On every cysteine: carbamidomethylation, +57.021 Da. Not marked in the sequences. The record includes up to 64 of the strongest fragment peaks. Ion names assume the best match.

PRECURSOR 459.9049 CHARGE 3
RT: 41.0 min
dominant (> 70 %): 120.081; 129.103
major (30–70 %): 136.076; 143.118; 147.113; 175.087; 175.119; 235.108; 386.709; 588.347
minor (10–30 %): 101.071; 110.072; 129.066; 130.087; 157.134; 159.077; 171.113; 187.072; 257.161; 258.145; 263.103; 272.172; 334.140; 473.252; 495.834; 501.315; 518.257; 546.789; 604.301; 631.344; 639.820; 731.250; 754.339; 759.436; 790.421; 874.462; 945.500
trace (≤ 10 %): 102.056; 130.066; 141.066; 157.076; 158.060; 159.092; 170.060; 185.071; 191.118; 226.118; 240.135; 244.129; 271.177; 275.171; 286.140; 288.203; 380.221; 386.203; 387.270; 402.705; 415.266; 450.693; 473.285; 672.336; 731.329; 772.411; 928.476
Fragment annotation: 147.113: y1; 275.171: y2; 518.257: y4; 631.344: y5; 759.436: y6; 380.221: y6^2+; 874.462: y7; 945.500: y8; 473.252: y8^2+; 546.789: y9^2+; 604.301: y10^2+; 639.820: y11^2+; 171.113: b2; 286.140: b3; 129.103: y1-H2O; 130.087: y1-NH3; 257.161: y2-H2O; 386.203: y3-H2O; 928.476: y8-NH3; 143.118: a2; 258.145: a3; 334.140: int(ADF); 101.071: immonium Q; 102.056: immonium E; 120.081: immonium F
Candidate: VADFADKLNEQK
Reliability: firm, 99%
Molecular formula: C60H96N16O21 | Theoretical neutral mass: 1376.6936 Da | Precursor mass error: -0.5 ppm | Share of listed intensity explained: 51% | Protein match: ATP synthase peripheral stalk subunit b, mitochondrial (ATP5PB, P24539) | Protein positions: 120-131 | Order not fixed by the main ion series: N9-E10

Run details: organism=Homo sapiens. Sample conditions: material: bladder tissue; method: LC-MS/MS, Q Exactive HF. The spectra were recorded with HCD fragmentation.